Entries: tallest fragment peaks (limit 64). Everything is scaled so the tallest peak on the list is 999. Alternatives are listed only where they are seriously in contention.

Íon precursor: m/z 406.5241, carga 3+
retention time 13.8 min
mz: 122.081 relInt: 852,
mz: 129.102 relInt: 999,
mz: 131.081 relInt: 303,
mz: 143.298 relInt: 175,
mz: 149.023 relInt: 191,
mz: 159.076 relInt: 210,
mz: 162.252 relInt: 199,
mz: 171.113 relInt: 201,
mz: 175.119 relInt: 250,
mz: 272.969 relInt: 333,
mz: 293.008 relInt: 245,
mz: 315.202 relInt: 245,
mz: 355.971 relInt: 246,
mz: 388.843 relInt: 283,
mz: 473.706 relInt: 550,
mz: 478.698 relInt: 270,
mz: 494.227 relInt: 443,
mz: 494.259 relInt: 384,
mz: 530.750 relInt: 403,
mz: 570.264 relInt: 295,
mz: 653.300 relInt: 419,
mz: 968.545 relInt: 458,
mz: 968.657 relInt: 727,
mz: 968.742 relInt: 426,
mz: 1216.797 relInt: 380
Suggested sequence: SALTQM[Oxidation]HEER 90%
Modified residues: oxidation on M6 | Calculated monoisotopic mass: 1216.5506 Da | Bonds covered: 4 of 9 | Source protein: DUF4200 domain-containing protein (SS50377_16147, V6LID6) | Position in protein: 102-111 | Taxon: Spironucleus salmonicida | Measured neutral mass: 1216.550 Da | Stretches of unproven order: S1-A2, T4-M6, H7-E9
Assigned peaks:
mz,ion
473.706,y7++
653.300,y5-CH4SO+
131.081,a2+
570.264,y4+
175.119,y1+
159.076,b2+

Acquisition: The sample was sourced from Spironucleus salmonicida. The study looks at the endocytic system of Giardia lamblia and related metamonads, including clathrin heavy chain (CHC) and light chain across lineages. For Spironucleus salmonicida, HA-tagged CHC interactors were identified by native (non-cross-linked) co-immunoprecipitation, with co-IPs from non-transgenic wild-type parasites as controls. Sample details: extract: native anti-HA co-immunoprecipitation eluate. Digestion: trypsin. Note that the instrument was Orbitrap Fusion Lumos.